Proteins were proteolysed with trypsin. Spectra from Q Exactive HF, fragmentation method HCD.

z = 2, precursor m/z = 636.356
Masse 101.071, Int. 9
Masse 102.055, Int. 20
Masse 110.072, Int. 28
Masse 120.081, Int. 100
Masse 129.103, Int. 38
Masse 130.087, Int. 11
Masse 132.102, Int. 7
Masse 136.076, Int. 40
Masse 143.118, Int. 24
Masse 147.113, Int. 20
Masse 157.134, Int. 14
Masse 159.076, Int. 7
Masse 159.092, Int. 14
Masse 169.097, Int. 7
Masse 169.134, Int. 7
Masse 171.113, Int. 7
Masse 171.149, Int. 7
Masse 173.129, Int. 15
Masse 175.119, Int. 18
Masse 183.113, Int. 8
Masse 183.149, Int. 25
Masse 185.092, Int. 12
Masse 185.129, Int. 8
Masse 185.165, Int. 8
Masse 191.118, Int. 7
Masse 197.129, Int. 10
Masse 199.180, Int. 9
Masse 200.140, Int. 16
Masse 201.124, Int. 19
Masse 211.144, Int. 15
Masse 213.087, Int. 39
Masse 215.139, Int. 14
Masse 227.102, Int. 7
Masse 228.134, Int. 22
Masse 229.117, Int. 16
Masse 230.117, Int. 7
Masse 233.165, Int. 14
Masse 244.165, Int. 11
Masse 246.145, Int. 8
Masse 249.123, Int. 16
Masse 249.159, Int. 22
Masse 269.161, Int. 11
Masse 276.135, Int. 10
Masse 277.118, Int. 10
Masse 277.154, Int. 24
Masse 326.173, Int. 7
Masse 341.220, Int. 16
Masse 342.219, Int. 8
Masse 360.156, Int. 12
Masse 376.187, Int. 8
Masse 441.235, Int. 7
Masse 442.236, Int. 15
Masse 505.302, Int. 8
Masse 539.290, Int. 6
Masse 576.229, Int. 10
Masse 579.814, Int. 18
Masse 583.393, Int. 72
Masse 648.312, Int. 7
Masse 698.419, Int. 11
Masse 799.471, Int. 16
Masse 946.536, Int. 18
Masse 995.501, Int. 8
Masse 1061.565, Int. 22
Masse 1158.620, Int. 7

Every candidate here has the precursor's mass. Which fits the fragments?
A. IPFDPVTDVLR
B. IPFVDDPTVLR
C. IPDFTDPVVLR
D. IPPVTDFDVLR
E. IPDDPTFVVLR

Choose C, IPDFTDPVVLR. b and y ions matched to peaks: 6 for A, 5 for B, 10 for C, 5 for D and 7 for E.

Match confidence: near certain
Annotation: y1+ = 175.12; y5+ = 583.39; y6+ = 698.42; y7+ = 799.47; y8+ = 946.54; y9+ = 1061.57; y10+ = 1158.62; y10++ = 579.81; b2+ = 211.14; b3+ = 326.17; a2+ = 183.15; internal-PDF = 360.16; internal-PDFTD = 576.23; imm F = 120.08